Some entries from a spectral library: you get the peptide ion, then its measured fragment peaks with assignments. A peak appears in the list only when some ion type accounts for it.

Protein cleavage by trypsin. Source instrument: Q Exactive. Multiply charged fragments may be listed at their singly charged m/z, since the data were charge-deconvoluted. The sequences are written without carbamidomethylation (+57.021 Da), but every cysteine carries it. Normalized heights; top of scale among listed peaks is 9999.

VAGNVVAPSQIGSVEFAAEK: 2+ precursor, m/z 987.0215
120.0809	524 immonium F
129.0656	431 internal AG
129.1022	1279 y1-H2O+
130.0862	715 y1-NH3+
143.1177	1144 a2+
147.1125	929 y1+
169.0966	583 internal AP
171.1125	3134 b2+
171.1491	604 internal VV-CO
172.0710	1535 internal GN
186.1234	712 internal NV-CO
199.1438	1112 internal VV
214.1176	1102 internal NV
216.0978	485 internal SQ
228.1343	637 b3+
242.1491	724 internal QI
243.1083	3408 internal AGN
258.1442	722 y2-H2O+
270.1802	671 internal VVA
271.1396	2420 internal GNV
295.1394	749 internal PSQ-H2O
313.1493	1665 internal PSQ
314.1819	4211 a4+
325.1496	709 b4-NH3+
342.1768	9999 b4+
347.1906	1072 y3+
370.2069	513 internal GNVV
413.2533	2724 a5+
418.2285	735 y4+
424.2186	7729 b5-NH3+
441.2446	6796 b5+
523.2885	1985 b6-NH3+
540.3150	1463 b6+
565.2970	1173 y5+
594.3231	2120 b7-NH3+
611.3491	984 b7+
694.3401	1432 y6+
880.4311	548 y8+
937.4608	2998 y9+
1050.5499	787 y10+
1362.6887	7738 y13+
1433.7236	3584 y14+
Confidence: 0.99

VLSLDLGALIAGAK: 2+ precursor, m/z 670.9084
129.1021	1074 y1-H2O+
130.0861	559 y1-NH3+
147.1126	1077 y1+
157.1335	318 internal AL-CO
185.1298	405 internal AL
185.1646	9999 a2+
201.1231	2605 y2-NH3+
213.1595	5102 b2+
218.1499	420 y2+
229.1177	718 internal LD
242.1499	1161 internal LGA
275.1708	1760 y3+
282.1805	2668 b3-H2O+
286.1385	451 internal DLG
298.1392	686 internal SLD-H2O
300.1915	2090 b3+
313.1875	528 internal IAGA
316.1499	2196 internal SLD
346.2076	3506 y4+
355.2335	648 internal LGAL
357.1748	807 internal DLGA
429.2338	734 internal LSLD
459.2911	1642 y5+
528.3010	508 b5+
572.3755	991 y6+
643.4130	809 y7+
700.4335	5317 y8+
813.5168	2634 y9+
928.5441	3872 y10+
1041.6288	899 y11+
1128.6595	3693 y12+
Confidence: 0.99

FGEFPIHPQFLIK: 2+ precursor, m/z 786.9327
101.0711	429 immonium Q
102.0552	981 immonium E
110.0713	2084 immonium H
120.0807	9999 immonium F
129.1019	2479 y1-H2O+
130.0860	1515 y1-NH3+
147.1124	2048 y1+
177.1017	546 a2+
183.1486	1106 internal PI-CO
187.0705	439 internal GE
205.0966	2854 b2+
211.1432	478 internal PI
226.1178	953 internal PQ
233.1641	414 internal FL-CO
249.1218	316 internal EF-CO
260.1956	693 y2+
261.1581	454 internal FL
277.1174	520 internal EF
306.1454	376 a3+
334.1397	4011 b3+
348.2011	552 internal PIH
373.1857	852 internal PQF
486.2725	972 internal PQFL
520.3438	321 y4+
720.3798	407 internal PIHPQF
745.4589	3049 y6+
828.3947	590 b7+
882.5150	646 y7+
1092.6569	2368 y9+
1239.7183	428 y10+
Confidence: 0.99